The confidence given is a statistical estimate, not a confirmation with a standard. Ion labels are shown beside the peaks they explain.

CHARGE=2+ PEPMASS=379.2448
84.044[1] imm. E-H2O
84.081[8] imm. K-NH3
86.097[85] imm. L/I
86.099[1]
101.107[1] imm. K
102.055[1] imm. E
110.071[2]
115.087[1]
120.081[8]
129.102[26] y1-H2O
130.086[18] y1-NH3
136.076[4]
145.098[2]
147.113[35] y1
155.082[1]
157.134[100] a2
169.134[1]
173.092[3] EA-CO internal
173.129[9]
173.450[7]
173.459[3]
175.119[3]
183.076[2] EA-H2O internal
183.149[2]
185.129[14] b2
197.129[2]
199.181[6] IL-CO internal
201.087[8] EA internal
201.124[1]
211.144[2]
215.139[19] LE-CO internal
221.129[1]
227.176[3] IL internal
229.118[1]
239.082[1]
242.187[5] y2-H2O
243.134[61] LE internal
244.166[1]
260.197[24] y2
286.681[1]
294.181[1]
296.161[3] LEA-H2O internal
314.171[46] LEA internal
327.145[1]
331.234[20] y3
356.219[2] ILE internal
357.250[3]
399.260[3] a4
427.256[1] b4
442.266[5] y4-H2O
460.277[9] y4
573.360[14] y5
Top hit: AILEALK
Assignment confidence: 0.80
Observed mass: 756.475 Da

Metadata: organism=Fusobacterium nucleatum subsp. nucleatum ATCC 23726. Sample conditions: strain: ATCC 23726; material: cells; genome: NZ_CP028109.1. The digesting enzyme was trypsin. These are HCD spectra acquired on Orbitrap Fusion.